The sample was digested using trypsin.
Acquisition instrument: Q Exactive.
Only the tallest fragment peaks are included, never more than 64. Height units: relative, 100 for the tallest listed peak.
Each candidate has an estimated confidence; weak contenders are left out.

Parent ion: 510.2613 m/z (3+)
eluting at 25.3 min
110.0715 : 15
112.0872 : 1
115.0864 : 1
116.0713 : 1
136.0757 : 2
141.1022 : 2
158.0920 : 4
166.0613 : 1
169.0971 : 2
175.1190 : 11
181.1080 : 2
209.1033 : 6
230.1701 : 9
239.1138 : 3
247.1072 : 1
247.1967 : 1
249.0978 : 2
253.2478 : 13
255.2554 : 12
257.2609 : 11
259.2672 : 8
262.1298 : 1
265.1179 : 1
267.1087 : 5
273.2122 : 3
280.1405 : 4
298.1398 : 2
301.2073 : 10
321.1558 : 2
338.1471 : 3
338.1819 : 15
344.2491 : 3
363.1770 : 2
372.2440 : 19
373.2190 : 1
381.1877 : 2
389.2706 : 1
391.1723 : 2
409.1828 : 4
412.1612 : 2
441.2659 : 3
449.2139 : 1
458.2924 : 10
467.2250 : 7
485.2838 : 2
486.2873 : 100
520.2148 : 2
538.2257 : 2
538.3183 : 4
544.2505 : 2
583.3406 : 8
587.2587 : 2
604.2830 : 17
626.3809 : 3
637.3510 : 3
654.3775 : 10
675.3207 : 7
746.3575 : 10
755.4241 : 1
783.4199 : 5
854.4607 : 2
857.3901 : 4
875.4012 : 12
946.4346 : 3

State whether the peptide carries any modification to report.
Yes, specifically a TMT 6/10/11-plex tag on the N-terminus.

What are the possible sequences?
[TMT6plex]-AANPAEAAHEYR
Chance of being right: 99%

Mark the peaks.
immonium H at 110.0715; immonium R-NH3 at 112.0872; immonium Y at 136.0757; int PA-CO at 141.1022; y_1-NH3+ at 158.0920; int PA at 169.0971; y_1+ at 175.1190; int AH-CO at 181.1080; int AH at 209.1033; intact tag at 230.1701; int HE-CO at 239.1138; int HE-H2O at 249.0978; int HE at 267.1087; a_1+ at 273.2122; int AAH at 280.1405; int PAE at 298.1398; b_1+ at 301.2073; y_2-NH3+ at 321.1558; int AHE at 338.1471; y_2+ at 338.1819; a_2+ at 344.2491; b_2+ at 372.2440; int EAAH at 409.1828; y_3-H2O+ at 449.2139; a_3+ at 458.2924; y_3+ at 467.2250; b_3+ at 486.2873; b_4+ at 583.3406; y_4-NH3+ at 587.2587; y_4+ at 604.2830; a_5+ at 626.3809; b_5-NH3+ at 637.3510; b_5+ at 654.3775; y_5+ at 675.3207; y_6+ at 746.3575; a_6+ at 755.4241; b_6+ at 783.4199; b_7+ at 854.4607; y_7-H2O+ at 857.3901; y_7+ at 875.4012; y_8+ at 946.4346

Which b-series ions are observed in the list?
b1, b2, b3, b4, b5, b6 and b7.